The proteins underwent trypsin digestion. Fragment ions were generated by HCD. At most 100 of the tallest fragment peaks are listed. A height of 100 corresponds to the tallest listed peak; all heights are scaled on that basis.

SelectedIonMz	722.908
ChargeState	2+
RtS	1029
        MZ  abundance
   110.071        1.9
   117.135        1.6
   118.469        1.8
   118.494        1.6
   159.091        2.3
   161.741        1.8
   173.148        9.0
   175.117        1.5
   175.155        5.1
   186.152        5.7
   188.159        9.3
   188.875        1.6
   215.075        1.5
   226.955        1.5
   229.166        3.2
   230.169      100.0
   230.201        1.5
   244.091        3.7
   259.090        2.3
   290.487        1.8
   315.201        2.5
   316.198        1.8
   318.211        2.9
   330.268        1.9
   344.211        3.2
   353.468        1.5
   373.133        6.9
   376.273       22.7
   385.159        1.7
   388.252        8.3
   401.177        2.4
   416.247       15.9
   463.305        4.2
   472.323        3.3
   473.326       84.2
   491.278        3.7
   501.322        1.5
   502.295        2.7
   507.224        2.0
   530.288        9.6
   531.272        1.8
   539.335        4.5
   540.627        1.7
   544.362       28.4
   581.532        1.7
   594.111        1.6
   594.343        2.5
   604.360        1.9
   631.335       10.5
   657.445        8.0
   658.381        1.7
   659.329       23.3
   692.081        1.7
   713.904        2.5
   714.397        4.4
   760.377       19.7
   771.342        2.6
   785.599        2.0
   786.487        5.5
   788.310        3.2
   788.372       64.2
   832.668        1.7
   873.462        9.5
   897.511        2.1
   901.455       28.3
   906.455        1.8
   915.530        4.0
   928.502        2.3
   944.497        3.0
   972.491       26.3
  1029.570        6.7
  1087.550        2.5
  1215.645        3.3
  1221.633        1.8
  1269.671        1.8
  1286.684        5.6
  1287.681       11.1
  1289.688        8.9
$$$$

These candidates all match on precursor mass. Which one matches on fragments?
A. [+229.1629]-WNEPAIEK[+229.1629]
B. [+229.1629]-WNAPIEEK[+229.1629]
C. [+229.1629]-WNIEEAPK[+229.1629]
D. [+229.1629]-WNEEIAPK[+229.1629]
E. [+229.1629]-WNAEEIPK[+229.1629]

Candidate D. Looking at matched b and y ions, we get 7 for A, 5 for B, 9 for C, 13 for D and 7 for E.

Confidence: 99%
Peak assignments:
ion	m/z
imm. W	159.091
tag ion	230.169
int NE	244.091
int EE	259.090
int NEE	373.133
y1	376.273
a1	388.252
b1	416.247
y2	473.326
a2	502.295
b2	530.288
y3	544.362
a3	631.335
y4	657.445
b3	659.329
prec-H2O++	713.904
prec-NH3++	714.397
a4	760.377
b4-NH3	771.342
y5	786.487
b4	788.372
a5	873.462
y6-H2O	897.511
b5	901.455
y6	915.530
a6	944.497
b6	972.491
y7	1029.570